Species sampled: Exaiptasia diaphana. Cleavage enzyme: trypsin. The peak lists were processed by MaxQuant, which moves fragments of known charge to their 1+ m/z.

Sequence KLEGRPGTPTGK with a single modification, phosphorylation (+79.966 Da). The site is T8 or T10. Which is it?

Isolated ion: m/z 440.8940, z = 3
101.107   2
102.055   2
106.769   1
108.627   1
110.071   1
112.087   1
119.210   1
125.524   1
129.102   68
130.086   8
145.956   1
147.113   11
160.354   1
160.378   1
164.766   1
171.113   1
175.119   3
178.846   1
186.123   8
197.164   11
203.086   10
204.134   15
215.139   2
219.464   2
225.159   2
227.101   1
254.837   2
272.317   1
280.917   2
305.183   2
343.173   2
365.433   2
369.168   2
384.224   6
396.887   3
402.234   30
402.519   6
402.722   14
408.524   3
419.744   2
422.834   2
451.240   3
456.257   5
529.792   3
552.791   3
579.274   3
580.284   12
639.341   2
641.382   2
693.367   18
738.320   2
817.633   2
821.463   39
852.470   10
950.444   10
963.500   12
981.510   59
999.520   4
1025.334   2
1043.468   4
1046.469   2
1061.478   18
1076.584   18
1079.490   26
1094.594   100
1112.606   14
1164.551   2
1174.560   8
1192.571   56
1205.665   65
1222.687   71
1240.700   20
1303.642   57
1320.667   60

Looking at y3 at 305.183 and y4 at 402.234, the match is with T8, not with T10. It sits on T8: KLEGRPGT[Phospho]PTGK.

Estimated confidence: 0.99
Fragment ions: {"a1": 101.107, "Imm-E": 102.055, "Imm-R-17": 112.087, "y1-18": 129.102, "y1-17": 130.086, "y1": 147.113, "y2-18": 186.123, "y2": 204.134, "b2-17": 225.159, "y3": 305.183, "int EGR": 343.173, "y7^2": 369.168, "y4-18": 384.224, "y4": 402.234, "int LEGR": 456.257, "b11-17^2": 579.274, "y7-98": 639.341, "b8-98": 821.463, "y9-98": 852.470, "y9": 950.444, "y10-98": 981.510, "y10-18": 1061.478, "b11-98": 1076.584, "y10": 1079.490, "y11-98": 1094.594, "b11": 1174.560, "y11": 1192.571, "prec": 1320.667}